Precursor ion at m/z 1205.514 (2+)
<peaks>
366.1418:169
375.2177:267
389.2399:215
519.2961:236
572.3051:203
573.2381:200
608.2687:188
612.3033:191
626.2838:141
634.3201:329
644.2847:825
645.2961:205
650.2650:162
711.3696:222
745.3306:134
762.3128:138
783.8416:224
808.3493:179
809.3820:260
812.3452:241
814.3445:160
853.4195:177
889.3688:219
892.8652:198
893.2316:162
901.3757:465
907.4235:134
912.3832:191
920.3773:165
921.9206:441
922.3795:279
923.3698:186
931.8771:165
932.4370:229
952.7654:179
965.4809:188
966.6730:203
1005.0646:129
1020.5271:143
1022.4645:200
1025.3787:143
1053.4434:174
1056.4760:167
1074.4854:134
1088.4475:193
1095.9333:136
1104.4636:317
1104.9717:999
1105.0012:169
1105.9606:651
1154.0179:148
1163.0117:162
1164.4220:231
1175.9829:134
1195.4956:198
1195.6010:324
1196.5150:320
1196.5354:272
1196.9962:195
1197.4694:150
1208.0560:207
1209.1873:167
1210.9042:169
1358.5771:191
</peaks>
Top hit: TTPQSEMGGYYC(pam)NVC(pam)DC(pam)VVK
Chance of being right: 90%
Modified residues: propionamide on C12, propionamide on C15 and propionamide on C17; Theoretical neutral mass: 2409.0109 Da; Backbone bonds with an ion: 7 of 19; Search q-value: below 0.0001; Organism: Homo sapiens; Measured neutral mass: 2409.013 Da
Explained peaks: 519.30 = y4+ | 634.32 = y5+ | 907.42 = y7+ | 1358.58 = y10+ | 1104.46 = y18++ | 644.28 = b6+ | 889.37 = b9+ | 1095.93 = y18-NH3++ | 626.28 = b6-H2O+ | 814.34 = b8-H2O+ | 1197.47 = b11-H2O+ | 1196.52 = p-H2O++ | 1197.00 = p-NH3++

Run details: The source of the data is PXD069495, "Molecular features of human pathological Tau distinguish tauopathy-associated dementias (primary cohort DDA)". The analysed material came from Homo sapiens. Sample conditions: material: cerebral cortex; clinical group: chronic traumatic encephalopathy; extract: sarkosyl-insoluble fraction. enzyme=trypsin. The peptides were measured on timsTOF Pro.